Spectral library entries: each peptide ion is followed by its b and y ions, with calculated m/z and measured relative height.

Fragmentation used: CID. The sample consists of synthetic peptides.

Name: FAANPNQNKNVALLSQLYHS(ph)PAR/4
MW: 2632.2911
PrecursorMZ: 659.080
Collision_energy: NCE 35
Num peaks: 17
219.113 4 b2
290.150 1 b3
404.193 2 b4
569.756 3 y9 2+
599.802 2 b11 2+
626.298 6 y10 2+
630.991 1 y16 3+
635.320 1 b12 2+
682.840 6 y11 2+
711.692 2 y18 3+
718.358 8 y12 2+
744.042 50 y19 3+
767.893 2 y13 2+
782.057 22 y20 3+
805.736 100 y21 3+
810.329 1 y6
824.914 2 y14 2+

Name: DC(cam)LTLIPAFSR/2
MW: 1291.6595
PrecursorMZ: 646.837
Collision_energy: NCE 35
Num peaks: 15
262.151 2 y2
276.065 6 b2
389.149 7 b3
409.219 1 y3
480.257 1 y4
490.197 13 b4
577.309 100 y5
589.324 1 y10 2+
603.281 18 b5
690.393 45 y6
716.365 63 b6
803.477 22 y7
904.525 24 y8
1017.609 9 y9
1031.523 3 b9

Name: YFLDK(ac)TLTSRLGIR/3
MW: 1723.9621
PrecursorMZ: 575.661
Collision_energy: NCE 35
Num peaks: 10
311.139 10 b2
401.748 3 y7 2+
424.223 1 b3
458.309 2 y4
508.814 4 y9 2+
539.250 2 b4
593.867 9 y10 2+
651.380 23 y11 2+
707.922 100 y12 2+
781.457 11 y13 2+

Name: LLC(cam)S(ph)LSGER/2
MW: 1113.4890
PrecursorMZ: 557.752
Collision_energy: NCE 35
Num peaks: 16
175.119 57 y1
227.175 31 b2
304.162 6 y2
361.183 28 y3
364.652 1 y6 2+
387.206 28 b3
444.668 100 y7 2+
448.215 69 y4
501.210 31 y8 2+
561.299 3 y5
667.288 4 b5
728.297 23 y6
754.320 7 b6
888.328 57 y7
940.385 2 b8
1001.412 3 y8

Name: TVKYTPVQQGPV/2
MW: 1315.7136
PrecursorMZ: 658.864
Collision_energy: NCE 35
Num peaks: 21
215.139 6 y2
272.160 9 y3
329.218 3 b3
400.219 7 y4
492.282 6 b4
523.287 1 b9 2+
528.278 16 y5
551.798 5 b10 2+
558.806 15 y10 2+
593.329 74 b5
600.325 6 b11 2+
608.340 2 y11 2+
627.346 4 y6
724.399 100 y7
789.451 20 b7
825.446 8 y8
917.509 16 b8
988.510 15 y9
1045.568 15 b9
1102.589 17 b10
1116.605 10 y10

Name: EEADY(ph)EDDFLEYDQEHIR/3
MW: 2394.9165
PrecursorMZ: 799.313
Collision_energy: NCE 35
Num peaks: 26
259.092 2 b2
288.203 3 y2
341.685 3 y5 2+
399.199 5 y6 2+
425.262 3 y3
480.730 12 y7 2+
545.252 14 y8 2+
554.305 8 y4
601.794 14 y9 2+
675.328 12 y10 2+
682.363 49 y5
688.186 6 b5
732.841 17 y11 2+
790.355 92 y12 2+
817.229 2 b6
854.876 71 y13 2+
932.256 3 b7
960.453 5 y7
976.391 77 y14 2+
1033.904 100 y15 2+
1047.283 6 b8
1069.423 45 y16 2+
1089.496 6 y8
1111.410 3 b17 2+
1194.351 3 b9
1202.580 5 y9

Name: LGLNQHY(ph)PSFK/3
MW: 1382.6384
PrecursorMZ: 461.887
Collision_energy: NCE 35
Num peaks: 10
171.113 3 b2
332.182 1 b6 2+
429.681 3 y6 2+
453.697 12 b7 2+
478.266 5 y4
550.732 8 y8 2+
607.274 22 y9 2+
619.274 1 b10 2+
635.784 100 y10 2+
721.296 1 y5

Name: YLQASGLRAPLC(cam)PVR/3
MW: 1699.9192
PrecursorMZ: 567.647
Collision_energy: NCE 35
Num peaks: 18
277.155 9 b2
371.240 3 y3
405.213 7 b3
406.726 2 y7 2+
445.248 1 b8 2+
476.250 20 b4
480.767 3 b9 2+
484.777 4 y8 2+
531.271 2 y4
541.319 5 y9 2+
613.345 17 y11 2+
648.864 28 y12 2+
712.893 100 y13 2+
714.377 16 b13 2+
733.388 1 b7
741.408 4 y6
769.435 5 y14 2+
812.445 2 y7

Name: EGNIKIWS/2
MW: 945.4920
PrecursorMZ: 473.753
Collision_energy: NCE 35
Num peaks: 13
187.071 4 b2
292.129 29 y2
301.114 7 b3
380.721 2 y6 2+
405.213 11 y3
414.198 7 b4
421.232 21 b7 2+
533.308 100 y4
542.293 2 b5
646.392 9 y5
655.377 14 b6
760.435 3 y6
841.457 20 b7

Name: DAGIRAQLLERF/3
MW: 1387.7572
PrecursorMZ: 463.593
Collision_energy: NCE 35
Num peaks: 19
166.086 3 y1
187.071 10 b2
244.093 3 b3
282.661 3 y4 2+
322.187 2 y2
339.203 4 y5 2+
357.177 6 b4
403.232 1 y6 2+
413.233 7 b8 2+
438.751 2 y7 2+
451.230 10 y3
516.801 17 y8 2+
564.314 8 y4
573.343 14 y9 2+
601.854 100 y10 2+
612.346 6 b11 2+
677.398 4 y5
712.374 2 b7
825.458 2 b8

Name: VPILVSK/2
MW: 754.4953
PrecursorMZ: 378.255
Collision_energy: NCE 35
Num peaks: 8
197.128 5 b2
280.194 1 y5 2+
310.213 1 b3
328.721 100 y6 2+
333.213 2 y3
446.297 6 y4
559.381 18 y5
656.434 20 y6

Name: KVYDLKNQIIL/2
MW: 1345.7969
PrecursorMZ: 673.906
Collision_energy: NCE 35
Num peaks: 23
228.171 3 b2
245.186 5 y2
374.224 2 b6 2+
391.234 7 b3
431.245 1 b7 2+
478.792 3 y8 2+
486.329 5 y4
495.274 4 b8 2+
506.261 23 b4
551.816 30 b9 2+
600.372 7 y5
608.358 100 b10 2+
609.858 2 y10 2+
619.345 39 b5
728.466 9 y6
747.440 10 b6
841.551 19 y7
861.483 5 b7
956.578 6 y8
989.541 10 b8
1102.625 17 b9
1119.641 17 y9
1218.709 8 y10

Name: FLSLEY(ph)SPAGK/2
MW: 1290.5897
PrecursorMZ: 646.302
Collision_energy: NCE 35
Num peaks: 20
204.134 2 y2
261.160 20 b2
348.192 13 b3
372.224 7 y4
416.168 3 y7 2+
459.256 14 y5
461.276 3 b4
472.710 2 y8 2+
516.226 21 y9 2+
572.768 9 y10 2+
590.318 10 b5
702.286 44 y6
831.328 51 y7
833.348 6 b6
920.380 4 b7
944.412 27 y8
1031.444 100 y9
1088.470 7 b9
1144.529 1 y10
1145.491 2 b10